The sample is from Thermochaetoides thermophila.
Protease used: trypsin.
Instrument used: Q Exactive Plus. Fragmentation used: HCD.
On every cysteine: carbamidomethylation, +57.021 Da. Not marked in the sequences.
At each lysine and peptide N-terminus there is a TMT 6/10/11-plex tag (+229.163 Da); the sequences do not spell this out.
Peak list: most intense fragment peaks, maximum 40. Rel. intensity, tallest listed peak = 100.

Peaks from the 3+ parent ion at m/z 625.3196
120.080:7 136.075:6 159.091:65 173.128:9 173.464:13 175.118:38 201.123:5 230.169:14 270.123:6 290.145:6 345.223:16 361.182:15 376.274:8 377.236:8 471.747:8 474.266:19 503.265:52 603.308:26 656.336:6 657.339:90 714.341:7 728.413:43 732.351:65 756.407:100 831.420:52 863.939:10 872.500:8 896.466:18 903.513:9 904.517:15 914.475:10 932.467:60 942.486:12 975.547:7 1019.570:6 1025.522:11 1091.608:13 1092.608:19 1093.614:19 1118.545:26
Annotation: 175.118 [y1]; 290.145 [y2]; 361.182 [y3]; 474.266 [y4]; 603.308 [y5]; 732.351 [y6]; 831.420 [y7]; 932.467 [y8]; 1118.545 [y9]; 503.265 [b3]; 657.339 [b5]; 756.407 [b6]; 942.486 [b7]; 714.341 [y6-H2O]; 1025.522 [b8-H2O]; 728.413 [a6]; 173.128 [internal TV-CO]; 201.123 [internal TV]; 159.091 [imm W]; 230.169 [intact tag]
Putative IDs:
* SGEPGVWTVEELADR, probability 99%
Calculated monoisotopic mass: 1872.9420 Da; Intensity explained: 77%; Species: Chaetomium thermophilum; Measured neutral mass: 1872.937 Da; Residues the ladder does not order: S1-E3, P4-G5